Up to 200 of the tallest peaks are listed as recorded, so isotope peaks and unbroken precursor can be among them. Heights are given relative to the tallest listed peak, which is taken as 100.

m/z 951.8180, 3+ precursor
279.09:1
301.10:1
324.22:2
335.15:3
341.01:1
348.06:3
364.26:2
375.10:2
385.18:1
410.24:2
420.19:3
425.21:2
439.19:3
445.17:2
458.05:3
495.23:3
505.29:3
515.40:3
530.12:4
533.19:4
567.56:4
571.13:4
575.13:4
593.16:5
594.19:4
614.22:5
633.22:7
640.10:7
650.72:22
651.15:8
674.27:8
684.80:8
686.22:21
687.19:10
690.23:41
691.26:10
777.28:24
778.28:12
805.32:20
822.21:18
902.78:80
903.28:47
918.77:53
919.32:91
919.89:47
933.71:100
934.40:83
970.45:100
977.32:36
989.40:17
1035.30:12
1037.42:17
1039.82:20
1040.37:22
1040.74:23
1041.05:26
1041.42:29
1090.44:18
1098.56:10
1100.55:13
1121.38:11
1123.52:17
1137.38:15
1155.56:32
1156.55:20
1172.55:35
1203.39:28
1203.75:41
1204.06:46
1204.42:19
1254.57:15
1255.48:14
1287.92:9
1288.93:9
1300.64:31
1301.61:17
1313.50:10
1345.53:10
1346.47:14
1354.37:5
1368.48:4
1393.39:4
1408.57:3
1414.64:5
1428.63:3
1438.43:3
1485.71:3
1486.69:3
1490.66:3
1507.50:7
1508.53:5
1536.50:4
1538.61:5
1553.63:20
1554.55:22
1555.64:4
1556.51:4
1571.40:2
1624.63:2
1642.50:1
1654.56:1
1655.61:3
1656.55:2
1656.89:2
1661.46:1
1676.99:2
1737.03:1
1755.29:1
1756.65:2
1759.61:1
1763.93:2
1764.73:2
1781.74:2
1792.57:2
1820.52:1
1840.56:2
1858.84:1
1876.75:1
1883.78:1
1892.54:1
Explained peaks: 633.22 -> y6, 690.23 -> y7, 777.28 -> y8, 977.32 -> y10, 1090.44 -> y11, 1203.75 -> y12, 1300.64 -> y13, 650.72 -> y13++, 1428.63 -> y14, 1485.71 -> y15, 593.16 -> b6, 822.21 -> b8, 571.13 -> b11++, 1254.57 -> b12, 1368.48 -> b13, 684.80 -> b13++, 1553.63 -> b15, 1763.93 -> b17, 575.13 -> b6-H2O, 805.32 -> b8-NH3, 1123.52 -> b11-H2O, 1408.57 -> b14-NH3, 1345.53 -> b27-NH3++ or b27-H2O++, 691.26 -> y7 isotope, 778.28 -> y8 isotope, 1255.48 -> b12 isotope, 1301.61 -> y13 isotope, 1486.69 -> y15 isotope, 1554.55 -> b15 isotope, 1764.73 -> b17 isotope
Possible identities:
1. ESYGGVTKATFLNGQPIIVTSGGDNSLK (moderate, 75%)
2. ESYGGVTQATFLNGQPIIVTSGGDNSLK (very weak, 10%)
Another sequence also explains some of the peaks.

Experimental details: Sample: Saccharomyces cerevisiae. Conditions of this sample: material: Rad3-protein A immunoprecipitate (TFIIH) from whole-cell extract; medium: CSM minus leucine; extract: IgG pull-down, TEV elution, trypsin digest. Protease for the digest: trypsin. Instrument: Orbitrap Eclipse. MS2 resolution: low (0.5 m/z tolerance).